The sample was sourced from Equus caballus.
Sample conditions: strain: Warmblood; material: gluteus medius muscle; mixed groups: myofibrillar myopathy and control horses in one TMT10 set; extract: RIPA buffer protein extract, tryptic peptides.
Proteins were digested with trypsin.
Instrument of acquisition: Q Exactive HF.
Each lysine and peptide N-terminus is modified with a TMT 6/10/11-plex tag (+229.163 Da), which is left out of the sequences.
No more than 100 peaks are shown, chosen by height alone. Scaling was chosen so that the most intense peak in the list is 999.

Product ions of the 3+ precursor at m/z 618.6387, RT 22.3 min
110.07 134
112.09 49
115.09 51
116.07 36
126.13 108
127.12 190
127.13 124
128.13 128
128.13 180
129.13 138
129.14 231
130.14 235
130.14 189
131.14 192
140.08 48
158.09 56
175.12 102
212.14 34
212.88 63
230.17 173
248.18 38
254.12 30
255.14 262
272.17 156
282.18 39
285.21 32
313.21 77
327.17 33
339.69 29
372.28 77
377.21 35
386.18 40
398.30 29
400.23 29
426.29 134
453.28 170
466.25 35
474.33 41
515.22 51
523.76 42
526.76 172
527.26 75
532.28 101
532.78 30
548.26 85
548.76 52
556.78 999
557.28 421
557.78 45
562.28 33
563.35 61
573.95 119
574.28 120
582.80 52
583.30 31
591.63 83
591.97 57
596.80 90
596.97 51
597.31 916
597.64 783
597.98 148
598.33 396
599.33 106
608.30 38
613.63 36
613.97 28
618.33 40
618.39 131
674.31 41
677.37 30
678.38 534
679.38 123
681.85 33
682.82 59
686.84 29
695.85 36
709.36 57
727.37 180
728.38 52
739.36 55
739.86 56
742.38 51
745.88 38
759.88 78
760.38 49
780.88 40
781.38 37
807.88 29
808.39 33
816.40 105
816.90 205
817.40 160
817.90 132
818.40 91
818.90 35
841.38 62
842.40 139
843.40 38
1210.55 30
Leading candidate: M[Oxidation]LHDNRDEPTQPR
Probability correct: 0.99
Mods: oxidation on M1
Formula: C73[13C]4H125N24[15N]O26S
Theoretical neutral mass: 1852.9053 Da
Mass error: -5.9 ppm
Explained intensity: 71%
Backbone bonds with an ion: 9 of 12
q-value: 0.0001
Protein match: PDZ and LIM domain protein 3 (PDLIM3, A0A3Q2I6V4)
Protein positions: 188-200
Organism: Equus caballus
Precursor neutral mass: 1852.894 Da
Fragment assignments: 175.12: y(1)+ | 272.17: y(2)+ | 400.23: y(3)+ | 598.33: y(5)+ | 727.37: y(6)+ | 842.40: y(7)+ | 556.78: y(9)++ | 682.82: y(11)++ | 739.36: y(12)++ | 377.21: b(1)+ | 742.38: b(4)+ | 158.09: y(1)-NH3+ | 255.14: y(2)-NH3+ | 709.36: y(6)-H2O+ | 548.26: y(9)-NH3++ | 1210.55: y(10)-NH3+ | 674.31: y(11)-NH3++ | 426.29: b(2)-CH4SO+ | 563.35: b(3)-CH4SO+ | 678.38: b(4)-CH4SO+ | 597.31: prec-CH4SO+++ | 327.17: internal PTQ | 386.18: internal DNR | 515.22: internal NRDE | 110.07: Imm-H | 112.09: Imm-R-NH3 | 230.17: whole tag | 126.13: reporter | 127.12: reporter | 127.13: reporter | 128.13: reporter | 128.13: reporter | 129.13: reporter | 129.14: reporter | 130.14: reporter | 130.14: reporter | 131.14: reporter | 548.76: y(9)-NH3++ 13C | 557.28: y(9)++ 13C | 557.78: y(9)++ 13C2 | 597.64: prec-CH4SO+++ 13C | 597.98: prec-CH4SO+++ 13C2 | 599.33: y(5)+ 13C | 679.38: b(4)-CH4SO+ 13C | 728.38: y(6)+ 13C | 739.86: y(12)++ 13C | 843.40: y(7)+ 13C